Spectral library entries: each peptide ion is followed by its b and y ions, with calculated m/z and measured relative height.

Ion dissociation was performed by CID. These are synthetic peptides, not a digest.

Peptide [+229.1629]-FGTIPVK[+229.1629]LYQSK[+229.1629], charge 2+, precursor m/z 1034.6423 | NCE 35
(376.28, 12%) y1+
(377.24, 5%) b1+
(434.26, 4%) b2+
(463.31, 9%) y2+
(535.31, 21%) b3+
(591.37, 7%) y3+
(601.39, 4%) b7++
(612.89, 2%) y6++
(648.39, 32%) b4+
(657.93, 8%) b8++
(710.95, 12%) y8++
(745.44, 2%) b5+
(754.43, 8%) y4+
(767.49, 8%) y9++
(803.49, 7%) b10++
(818.02, 13%) y10++
(844.51, 8%) b6+
(847.01, 28%) b11++
(867.51, 12%) y5+
(1201.77, 4%) b7+
(1224.77, 15%) y6+
(1314.85, 3%) b8+
(1323.84, 3%) y7+
(1420.89, 100%) y8+
(1477.92, 6%) b9+
(1533.98, 5%) y9+
(1605.98, 11%) b10+
(1635.02, 3%) y10+
(1692.05, 10%) y11+
(1693.01, 8%) b11+

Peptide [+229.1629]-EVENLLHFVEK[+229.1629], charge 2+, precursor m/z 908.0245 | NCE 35
(359.21, 22%) b1+
(376.28, 37%) y1+
(444.76, 1%) y5++
(458.28, 16%) b2+
(505.32, 37%) y2+
(532.80, 7%) b7++
(587.32, 32%) b3+
(604.39, 48%) y3+
(606.33, 8%) b8++
(614.87, 2%) y8++
(655.87, 3%) b9++
(679.39, 1%) y9++
(701.37, 58%) b4+
(720.39, 5%) b10++
(728.92, 11%) y10++
(751.46, 81%) y4+
(814.45, 89%) b5+
(888.51, 100%) y5+
(927.53, 83%) b6+
(1001.60, 50%) y6+
(1064.59, 48%) b7+
(1114.68, 18%) y7+
(1211.66, 31%) b8+
(1228.73, 27%) y8+
(1310.73, 21%) b9+
(1357.77, 14%) y9+
(1439.77, 23%) b10+
(1456.84, 13%) y10+

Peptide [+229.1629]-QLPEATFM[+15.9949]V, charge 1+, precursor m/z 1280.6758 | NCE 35
(358.23, 6%) b1+
(412.19, 1%) y3+
(471.31, 54%) b2+
(568.37, 2%) b3+
(584.27, 3%) y5+
(697.41, 54%) b4+
(768.45, 60%) b5+
(810.37, 65%) y7+
(869.49, 69%) b6+
(923.45, 34%) y8+
(1016.56, 100%) b7+
(1163.60, 63%) b8+

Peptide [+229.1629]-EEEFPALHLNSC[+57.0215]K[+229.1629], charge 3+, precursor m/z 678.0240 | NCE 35
(359.21, 2%) b1+
(376.28, 14%) y1+
(425.74, 2%) y5++
(488.26, 5%) b2+
(494.27, 25%) y6++
(536.31, 18%) y2+
(550.81, 5%) y7++
(586.33, 4%) y8++
(591.80, 100%) b8++
(617.30, 17%) b3+
(623.34, 27%) y3+
(634.85, 10%) y9++
(648.35, 50%) b9++
(705.37, 27%) b10++
(708.39, 9%) y10++
(737.38, 68%) y4+
(748.88, 9%) b11++
(764.37, 17%) b4+
(772.91, 6%) y11++
(828.90, 7%) b12++
(837.43, 4%) y12++
(850.47, 61%) y5+
(861.42, 3%) b5+
(932.46, 26%) b6+
(987.52, 8%) y6+
(1045.54, 54%) b7+
(1100.61, 1%) y7+
(1182.60, 2%) b8+

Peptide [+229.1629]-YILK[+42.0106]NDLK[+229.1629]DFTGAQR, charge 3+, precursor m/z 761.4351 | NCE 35
(393.23, 9%) b1+
(431.24, 2%) y4+
(506.32, 8%) b2+
(532.28, 2%) y5+
(576.32, 4%) y8++
(619.40, 7%) b3+
(632.86, 100%) y9++
(679.35, 45%) y6+
(690.38, 4%) y10++
(744.96, 9%) b8++
(747.40, 7%) y11++
(789.51, 6%) b4+
(794.38, 7%) y7+
(802.48, 76%) b9++
(832.45, 8%) y12++
(876.01, 6%) b10++
(888.99, 13%) y13++
(903.55, 3%) b5+
(926.53, 6%) b11++
(945.54, 19%) y14++
(955.05, 14%) b12++
(990.56, 9%) b13++
(1018.58, 41%) b6+
(1054.59, 18%) b14++
(1131.66, 2%) b7+
(1151.64, 2%) y8+
(1264.72, 2%) y9+

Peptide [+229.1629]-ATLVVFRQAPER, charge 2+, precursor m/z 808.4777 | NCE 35
(301.21, 13%) b1+
(401.21, 13%) y3+
(402.26, 13%) b2+
(472.25, 13%) y4+
(515.34, 20%) b3+
(572.86, 13%) b8++
(600.31, 20%) y5+
(608.37, 20%) b9++
(614.41, 27%) b4+
(656.90, 13%) b10++
(658.38, 7%) y11++
(713.48, 27%) b5+
(721.42, 100%) b11++
(756.41, 20%) y6+
(860.54, 20%) b6+
(1002.55, 7%) y8+
(1016.65, 20%) b7+
(1144.70, 13%) b8+
(1215.74, 33%) b9+
(1441.84, 80%) b11+